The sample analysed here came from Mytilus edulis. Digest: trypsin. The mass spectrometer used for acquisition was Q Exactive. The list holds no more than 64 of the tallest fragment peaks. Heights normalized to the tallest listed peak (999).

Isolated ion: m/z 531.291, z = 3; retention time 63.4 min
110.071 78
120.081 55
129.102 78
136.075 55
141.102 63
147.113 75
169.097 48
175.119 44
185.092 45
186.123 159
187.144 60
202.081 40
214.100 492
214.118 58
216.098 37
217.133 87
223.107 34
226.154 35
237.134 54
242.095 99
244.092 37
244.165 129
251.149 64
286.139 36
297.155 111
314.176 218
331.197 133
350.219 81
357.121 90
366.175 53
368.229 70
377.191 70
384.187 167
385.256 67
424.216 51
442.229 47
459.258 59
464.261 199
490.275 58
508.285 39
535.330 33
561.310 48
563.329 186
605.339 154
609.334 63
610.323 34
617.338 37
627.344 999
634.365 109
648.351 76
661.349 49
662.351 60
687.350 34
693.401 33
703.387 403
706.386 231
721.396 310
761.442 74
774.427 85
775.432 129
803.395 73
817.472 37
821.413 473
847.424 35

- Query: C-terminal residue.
  Lysine (K)

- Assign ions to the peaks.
  147.113 y1 +K; 244.165 y2 +P; 331.197 y3 +S; 459.258 y4 +Q; 627.344 y6 +PA; 314.176 y6^2+; 214.118 b2 +NV; 464.261 b4 +IH; 563.329 b5 +V; 634.365 b6 +A; 721.396 b7 +S; 129.102 y1-18; 226.154 y2-18; 442.229 y4-17; 609.334 y6-18; 610.323 y6-17; 617.338 b6-17; 703.387 b7-18; 186.123 a2; 535.330 a5; 693.401 a7; 141.102 internal-PA-28; 169.097 internal-PA; 185.092 internal-SP; 216.098 internal-QS; 237.134 internal-HV; 251.149 internal-IH; 297.155 internal-PAQ; 350.219 internal-VIH; 384.187 internal-PAQS; 110.071 imm(H); 120.081 imm(F)

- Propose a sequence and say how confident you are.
  1) NVIHVASPFPAQSPK (99%)